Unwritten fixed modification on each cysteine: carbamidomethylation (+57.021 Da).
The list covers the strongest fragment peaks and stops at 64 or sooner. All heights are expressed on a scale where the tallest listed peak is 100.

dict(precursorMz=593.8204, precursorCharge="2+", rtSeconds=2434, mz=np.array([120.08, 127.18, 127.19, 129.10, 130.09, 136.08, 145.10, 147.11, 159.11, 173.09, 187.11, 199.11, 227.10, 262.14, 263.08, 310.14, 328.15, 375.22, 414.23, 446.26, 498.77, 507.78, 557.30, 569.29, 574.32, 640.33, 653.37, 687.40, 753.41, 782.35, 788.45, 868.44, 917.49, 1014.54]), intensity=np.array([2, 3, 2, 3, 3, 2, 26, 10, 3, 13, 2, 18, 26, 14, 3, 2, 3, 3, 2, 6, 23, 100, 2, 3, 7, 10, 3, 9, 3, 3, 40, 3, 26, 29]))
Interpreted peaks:
  147.11 y1
  262.14 y2
  375.22 y3
  446.26 y4
  574.32 y5
  687.40 y6
  788.45 y7
  917.49 y8
  1014.54 y9
  507.78 y9++
  173.09 b2
  129.10 y1-H2O
  130.09 y1-NH3
  557.30 y5-NH3
  498.77 y9-H2O++
  145.10 a2
  199.11 internal-PE-CO
  227.10 internal-PE
  310.14 internal-PET-H2O
  328.15 internal-PET
  414.23 internal-TLQA
  569.29 internal-PETLQ
  640.33 internal-PETLQA
Best hit: TAPETLQAIDK (secure)
Mass error: +1.8 ppm
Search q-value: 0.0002

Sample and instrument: enzyme=trypsin. Fragmentation type: HCD.